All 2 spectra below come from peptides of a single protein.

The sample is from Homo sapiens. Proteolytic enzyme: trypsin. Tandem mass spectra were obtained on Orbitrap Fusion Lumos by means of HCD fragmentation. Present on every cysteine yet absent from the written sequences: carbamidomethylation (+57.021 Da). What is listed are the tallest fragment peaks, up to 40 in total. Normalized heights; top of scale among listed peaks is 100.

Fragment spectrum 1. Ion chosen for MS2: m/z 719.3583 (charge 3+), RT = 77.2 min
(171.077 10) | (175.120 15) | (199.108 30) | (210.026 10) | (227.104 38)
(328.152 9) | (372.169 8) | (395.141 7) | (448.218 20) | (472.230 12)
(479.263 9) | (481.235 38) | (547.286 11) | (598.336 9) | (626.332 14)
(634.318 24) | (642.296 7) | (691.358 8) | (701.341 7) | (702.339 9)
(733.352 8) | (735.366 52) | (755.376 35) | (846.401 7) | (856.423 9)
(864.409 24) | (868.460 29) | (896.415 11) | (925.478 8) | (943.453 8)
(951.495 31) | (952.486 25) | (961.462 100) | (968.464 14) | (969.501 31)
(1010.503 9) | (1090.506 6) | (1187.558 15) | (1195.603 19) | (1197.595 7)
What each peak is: {"y1": 175.120, "internal TP": 199.108, "internal PE": 227.104, "internal TPE": 328.152, "y4": 448.218, "y9-H2O^2+": 472.230, "b4": 479.263, "y9^2+": 481.235, "y5": 547.286, "a5": 598.336, "b5": 626.332, "y6": 634.318, "y7": 735.366, "b6": 755.376, "y8-H2O": 846.401, "y8": 864.409, "b7": 868.460, "y9-H2O": 943.453, "b8-H2O": 951.495, "y9": 961.462, "b8": 969.501, "y10": 1090.506, "y11": 1187.558, "b10": 1195.603}
Top hit: LLDHFEITPEPETSVTGDR
Estimated confidence: 0.99

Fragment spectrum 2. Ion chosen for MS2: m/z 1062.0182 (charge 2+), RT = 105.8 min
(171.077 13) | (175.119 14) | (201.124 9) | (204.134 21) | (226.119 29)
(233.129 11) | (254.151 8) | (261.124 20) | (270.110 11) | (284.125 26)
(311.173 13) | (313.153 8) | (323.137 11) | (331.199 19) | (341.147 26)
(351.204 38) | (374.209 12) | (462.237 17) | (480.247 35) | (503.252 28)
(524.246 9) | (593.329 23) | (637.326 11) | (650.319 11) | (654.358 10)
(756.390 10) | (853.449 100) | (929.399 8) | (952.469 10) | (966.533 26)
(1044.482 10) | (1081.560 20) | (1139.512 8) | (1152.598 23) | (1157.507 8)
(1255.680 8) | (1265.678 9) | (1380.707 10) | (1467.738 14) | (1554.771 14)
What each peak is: {"a2": 201.124, "y2": 204.134, "internal GPA": 226.119, "internal PY-CO": 233.129, "internal PY": 261.124, "internal DGP": 270.110, "internal PAD": 284.125, "internal DGPA": 341.147, "y3": 351.204, "internal LPY": 374.209, "y4-H2O": 462.237, "y4": 480.247, "internal PYIE": 503.252, "y5": 593.329, "internal PYIEF": 650.319, "y6": 756.390, "y7": 853.449, "y8": 966.533, "y9": 1081.560, "y10": 1152.598, "b12": 1157.507, "y11": 1265.678, "y12": 1380.707, "y13": 1467.738, "y14": 1554.771}
Top hit: LDGPADSSDLADLPYIEFGK
Estimated confidence: 0.99

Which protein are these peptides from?
Collagen alpha-6(VI) chain (COL6A6, A6NMZ7).